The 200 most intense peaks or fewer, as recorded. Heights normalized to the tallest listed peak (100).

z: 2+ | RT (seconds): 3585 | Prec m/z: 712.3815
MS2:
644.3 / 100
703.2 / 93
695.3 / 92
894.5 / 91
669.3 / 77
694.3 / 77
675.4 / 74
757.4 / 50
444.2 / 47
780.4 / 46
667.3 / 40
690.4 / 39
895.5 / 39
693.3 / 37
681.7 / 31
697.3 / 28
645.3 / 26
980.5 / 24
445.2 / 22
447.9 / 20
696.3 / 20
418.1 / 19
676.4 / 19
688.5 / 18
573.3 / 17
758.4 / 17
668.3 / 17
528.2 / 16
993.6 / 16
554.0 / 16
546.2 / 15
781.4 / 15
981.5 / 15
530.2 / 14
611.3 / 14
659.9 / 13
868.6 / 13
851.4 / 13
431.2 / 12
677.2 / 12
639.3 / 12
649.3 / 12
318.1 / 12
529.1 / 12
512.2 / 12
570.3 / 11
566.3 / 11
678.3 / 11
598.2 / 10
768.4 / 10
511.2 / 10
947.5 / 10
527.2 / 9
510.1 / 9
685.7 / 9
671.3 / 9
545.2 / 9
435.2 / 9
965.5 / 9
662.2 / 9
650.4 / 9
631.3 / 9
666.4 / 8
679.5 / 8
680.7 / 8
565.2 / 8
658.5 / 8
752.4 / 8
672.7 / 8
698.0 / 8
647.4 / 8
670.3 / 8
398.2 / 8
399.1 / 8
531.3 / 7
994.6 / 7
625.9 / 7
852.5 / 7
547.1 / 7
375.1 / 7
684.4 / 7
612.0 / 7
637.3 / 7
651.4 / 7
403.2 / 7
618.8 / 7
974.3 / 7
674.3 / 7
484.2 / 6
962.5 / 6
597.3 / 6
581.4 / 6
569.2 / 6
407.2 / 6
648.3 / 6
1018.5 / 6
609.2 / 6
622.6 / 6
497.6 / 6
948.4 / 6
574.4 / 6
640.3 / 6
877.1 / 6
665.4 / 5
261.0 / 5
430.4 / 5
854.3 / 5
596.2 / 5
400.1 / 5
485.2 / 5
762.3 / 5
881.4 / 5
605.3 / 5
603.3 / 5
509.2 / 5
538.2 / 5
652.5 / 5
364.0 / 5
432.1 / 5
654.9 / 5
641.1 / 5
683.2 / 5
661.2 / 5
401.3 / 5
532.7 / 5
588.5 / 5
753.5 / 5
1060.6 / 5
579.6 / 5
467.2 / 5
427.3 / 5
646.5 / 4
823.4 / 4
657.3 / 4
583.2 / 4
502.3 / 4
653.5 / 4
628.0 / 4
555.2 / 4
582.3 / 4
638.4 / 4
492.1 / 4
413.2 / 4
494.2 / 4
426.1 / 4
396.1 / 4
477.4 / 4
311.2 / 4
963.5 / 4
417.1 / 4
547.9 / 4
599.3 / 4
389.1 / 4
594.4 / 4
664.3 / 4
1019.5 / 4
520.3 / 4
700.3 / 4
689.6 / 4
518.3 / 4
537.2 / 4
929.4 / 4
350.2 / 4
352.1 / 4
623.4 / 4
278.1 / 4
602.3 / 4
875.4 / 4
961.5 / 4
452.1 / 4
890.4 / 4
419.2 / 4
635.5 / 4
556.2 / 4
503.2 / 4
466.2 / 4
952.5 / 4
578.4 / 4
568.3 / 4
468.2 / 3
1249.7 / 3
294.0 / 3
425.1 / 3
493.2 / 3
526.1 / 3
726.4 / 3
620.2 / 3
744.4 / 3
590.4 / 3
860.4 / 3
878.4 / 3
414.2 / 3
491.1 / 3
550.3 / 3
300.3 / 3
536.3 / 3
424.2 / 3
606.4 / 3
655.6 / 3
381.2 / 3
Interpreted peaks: 444.2 [y4], 573.3 [y5 +E], 644.3 [y6 +A], 757.4 [y7 +I], 894.5 [y8 +H], 447.9 [y8++], 993.6 [y9 +V], 554.0 [y10++ +L], 611.3 [y11++ +D], 318.1 [b3 +TTD], 431.2 [b4 +L], 530.2 [b5 +V], 667.3 [b6 +H], 780.4 [b7 +I], 851.4 [b8 +A], 980.5 [b9 +E], 1249.7 [b12 +PTA], 413.2 [b4-H2O], 512.2 [b5-H2O], 649.3 [b6-H2O], 762.3 [b7-H2O], 962.5 [b9-H2O], 403.2 [a4], 639.3 [a6], 703.2 [prec-H2O++], 574.4 [y5 iso1], 645.3 [y6 iso1], 668.3 [b6 iso1], 758.4 [y7 iso1], 781.4 [b7 iso1], 852.5 [b8 iso1], 895.5 [y8 iso1], 963.5 [b9-H2O iso1], 981.5 [b9 iso1], 994.6 [y9 iso1]
Plausible peptides:
#1 TTDLVHIAEPTAR [99%]
Mods: none
Error: +1.2 ppm
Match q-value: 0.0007
Protein: Pyruvate carboxylase (HNR31_000896, A0A7V9Z4Z8)
Location: 555-567
Species: Thermaerobacillus caldiproteolyticus
Order taken from the database: P10-A12

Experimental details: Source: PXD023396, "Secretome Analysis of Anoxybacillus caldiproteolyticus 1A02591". Origin (species): Thermaerobacillus caldiproteolyticus. Secreted proteases of a thermophilic deep-sea hydrothermal vent bacterium were surveyed to understand its role in organic nitrogen degradation. The strain was grown in casein medium and the culture supernatant proteome was analysed in a single run. Proteins were proteolysed with trypsin. Setup: LTQ Orbitrap Elite, CID. Low-resolution MS/MS; allow 0.5 m/z on fragment masses.